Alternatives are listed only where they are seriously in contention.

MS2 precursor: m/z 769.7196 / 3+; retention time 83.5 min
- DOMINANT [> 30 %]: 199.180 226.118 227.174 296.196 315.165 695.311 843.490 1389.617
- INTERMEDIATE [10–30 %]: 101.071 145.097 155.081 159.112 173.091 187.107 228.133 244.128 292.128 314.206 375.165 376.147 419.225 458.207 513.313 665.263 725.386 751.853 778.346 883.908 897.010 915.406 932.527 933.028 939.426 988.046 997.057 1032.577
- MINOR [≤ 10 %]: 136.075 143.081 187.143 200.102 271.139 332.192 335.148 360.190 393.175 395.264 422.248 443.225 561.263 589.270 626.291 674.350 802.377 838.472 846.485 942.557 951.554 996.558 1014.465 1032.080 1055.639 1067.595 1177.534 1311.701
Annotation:
- 335.148: y2
- 665.263: y5
- 778.346: y6
- 915.406: y7
- 458.207: y7++
- 1014.465: y8
- 1177.534: y9
- 589.270: y9++
- 1389.617: y11
- 695.311: y11++
- 751.853: y12++
- 802.377: y13++
- 883.908: y14++
- 227.174: b2
- 314.206: b3
- 939.426: y15-NH3++
- 296.196: b3-H2O
- 395.264: b4-H2O
- 199.180: a2
- 159.112: internal SV-CO
- 187.107: internal SV
- 228.133: internal VQ
- 292.128: internal QY
- 375.165: internal QYT-H2O
- 376.147: internal PDY
- 393.175: internal QYT
- 101.071: immonium Q
- 136.075: immonium Y
Peptide: ILSVQYTIPDYVHISNEC[+57.0215]R
Match confidence: very high, 99%
Could also be: none found
Modifications: carbamidomethylation on C18
Elemental formula: C102H159N27O32S
Calculated monoisotopic mass: 2306.1365 Da
Bond coverage: 12 of 18
Measured neutral mass: 2306.137 Da
Apparently also in the isolation window: ATAAQATGILSHEIVPLTISGQK [z=3] - b2 173.091, b3 244.128, b4 315.165, y3 332.192, y4 419.225, b5 443.225, y8 843.490, y9 942.557, y10 1055.639

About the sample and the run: Organism: Marchantia polymorpha. Conditions of this sample: run type: fraction series; material: thallus with rhizoids; pooled conditions: Tak-1, Tak-2, Mpfer-1, Mpmri-1; extract: strong cation exchange fractionation; fraction: SCX fraction 8. Enzyme used for proteolysis: trypsin. Run on Q Exactive Plus, fragmented with HCD.